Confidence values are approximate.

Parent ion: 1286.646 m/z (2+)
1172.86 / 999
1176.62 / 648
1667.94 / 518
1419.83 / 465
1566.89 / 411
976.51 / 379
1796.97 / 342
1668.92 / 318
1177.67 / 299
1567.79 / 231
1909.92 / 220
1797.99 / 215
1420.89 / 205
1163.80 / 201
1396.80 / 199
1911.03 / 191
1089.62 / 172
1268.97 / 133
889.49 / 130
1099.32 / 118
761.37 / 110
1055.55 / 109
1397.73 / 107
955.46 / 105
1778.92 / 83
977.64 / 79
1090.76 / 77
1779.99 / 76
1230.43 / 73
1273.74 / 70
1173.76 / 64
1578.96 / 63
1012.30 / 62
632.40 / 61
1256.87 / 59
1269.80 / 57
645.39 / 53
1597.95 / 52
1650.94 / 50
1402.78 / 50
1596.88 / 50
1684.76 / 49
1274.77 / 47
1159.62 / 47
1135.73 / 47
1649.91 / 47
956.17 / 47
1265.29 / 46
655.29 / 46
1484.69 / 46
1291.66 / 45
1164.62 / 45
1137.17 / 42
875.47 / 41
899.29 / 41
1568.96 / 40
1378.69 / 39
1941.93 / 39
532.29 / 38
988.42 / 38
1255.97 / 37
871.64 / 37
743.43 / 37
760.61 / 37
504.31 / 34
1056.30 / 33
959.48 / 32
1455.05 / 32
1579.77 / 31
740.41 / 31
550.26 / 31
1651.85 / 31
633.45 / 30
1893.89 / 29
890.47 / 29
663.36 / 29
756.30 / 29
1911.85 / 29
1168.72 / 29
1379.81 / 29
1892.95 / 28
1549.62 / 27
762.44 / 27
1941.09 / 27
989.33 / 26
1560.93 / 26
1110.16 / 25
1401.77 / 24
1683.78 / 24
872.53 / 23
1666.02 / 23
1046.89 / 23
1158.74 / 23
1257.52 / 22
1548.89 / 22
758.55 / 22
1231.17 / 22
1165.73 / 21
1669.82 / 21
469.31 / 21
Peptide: IDFSSILETFKDSLSQEQEVTR
Certainty: 0.99
Molecular formula: C112H178N28O41; Calculated mass: 2571.2704 Da; Explained intensity: 82%; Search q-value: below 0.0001; Protein: Bacterial non-heme ferritin (ftnA, Q99SZ3); Observed mass: 2571.277 Da; Stretches of unproven order: I1-D2, E19-R22
Annotated peaks: {"y4": 504.31, "b5-H2O": 532.29, "b5": 550.26, "y5": 632.40, "y5 M+1": 633.45, "b6-H2O": 645.39, "b6": 663.36, "y6-H2O": 743.43, "b7-H2O": 758.55, "y6": 761.37, "y6 M+1": 762.44, "y7": 889.49, "y7 M+1": 890.47, "y16²⁺": 955.46, "y8-NH3": 959.48, "y8": 976.51, "y8 M+1": 977.64, "y18²⁺": 1055.55, "y9": 1089.62, "y9 M+1": 1090.76, "y19²⁺": 1099.32, "b10-H2O": 1135.73, "y10-NH3": 1159.62, "y20-H2O²⁺": 1163.80, "y20²⁺": 1172.86, "y10": 1176.62, "y10 M+1": 1177.67, "y11-H2O": 1273.74, "y11-H2O M+1": 1274.77, "y11": 1291.66, "b12-H2O": 1378.69, "b12": 1396.80, "b12 M+1": 1397.73, "y12-H2O": 1401.77, "y12-NH3": 1402.78, "y12": 1419.83, "y12 M+1": 1420.89, "y13-H2O": 1548.89, "y13": 1566.89, "y13 M+1": 1567.79, "b14-H2O": 1578.96, "b14": 1596.88, "b14 M+1": 1597.95, "y14-H2O": 1649.91, "y14": 1667.94, "y14 M+1": 1668.92, "y15-H2O": 1778.92, "y15": 1796.97, "y15 M+1": 1797.99, "y16-NH3": 1892.95, "y16-NH3 M+1": 1893.89, "y16": 1909.92, "y16 M+1": 1911.03, "b17": 1941.09, "b17 M+1": 1941.93}

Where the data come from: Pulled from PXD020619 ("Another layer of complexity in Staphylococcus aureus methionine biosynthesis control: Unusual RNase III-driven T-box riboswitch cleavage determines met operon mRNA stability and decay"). The sample derives from Staphylococcus aureus subsp. aureus str. Newman. Proteolysis: trypsin. Spectra were acquired by CID fragmentation. Fragment tolerance: 0.5 m/z.